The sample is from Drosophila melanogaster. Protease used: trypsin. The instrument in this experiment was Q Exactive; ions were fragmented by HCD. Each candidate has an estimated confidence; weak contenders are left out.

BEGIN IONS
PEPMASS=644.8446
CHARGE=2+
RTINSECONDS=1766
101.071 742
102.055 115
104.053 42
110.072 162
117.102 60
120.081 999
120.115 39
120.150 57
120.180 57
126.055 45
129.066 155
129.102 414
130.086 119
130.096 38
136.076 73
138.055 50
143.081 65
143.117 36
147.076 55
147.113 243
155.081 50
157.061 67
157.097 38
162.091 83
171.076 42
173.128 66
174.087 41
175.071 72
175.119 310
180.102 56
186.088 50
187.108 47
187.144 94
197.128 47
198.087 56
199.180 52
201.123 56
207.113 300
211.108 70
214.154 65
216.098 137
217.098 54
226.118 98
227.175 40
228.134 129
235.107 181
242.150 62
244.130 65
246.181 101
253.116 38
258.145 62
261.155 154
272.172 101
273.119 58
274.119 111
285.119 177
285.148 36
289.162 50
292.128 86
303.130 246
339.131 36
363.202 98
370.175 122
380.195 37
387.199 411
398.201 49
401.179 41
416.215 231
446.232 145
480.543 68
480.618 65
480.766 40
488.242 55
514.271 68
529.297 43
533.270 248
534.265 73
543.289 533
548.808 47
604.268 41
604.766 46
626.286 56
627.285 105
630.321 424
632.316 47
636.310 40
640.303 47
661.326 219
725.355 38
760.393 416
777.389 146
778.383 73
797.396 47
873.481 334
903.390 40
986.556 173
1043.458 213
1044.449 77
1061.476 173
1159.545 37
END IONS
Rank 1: SSQLLVQSGQNK 99%
Monoisotopic mass: 1287.6783 Da; Explained intensity: 35%; Bonds covered: 9 of 11; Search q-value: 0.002; Protein's organism: Drosophila melanogaster; Measured neutral mass: 1287.675 Da; Cleavage: one end was not made by the enzyme; Order not fixed by the main ion series: G9-Q10
Fragment matches: 101.07 -> immonium Q; 129.10 -> y1-H2O; 130.09 -> y1-NH3; 147.08 -> a2; 147.11 -> y1; 157.06 -> b2-H2O; 175.07 -> b2; 244.13 -> y2-NH3; 261.16 -> y2; 273.12 -> internal QSG; 285.12 -> b3-H2O; 303.13 -> b3; 398.20 -> b4-H2O; 401.18 -> internal QSGQ; 416.22 -> b4; 446.23 -> y4; 529.30 -> b5; 533.27 -> y5; 548.81 -> y10-H2O²⁺; 661.33 -> y6; 760.39 -> y7; 873.48 -> y8; 986.56 -> y9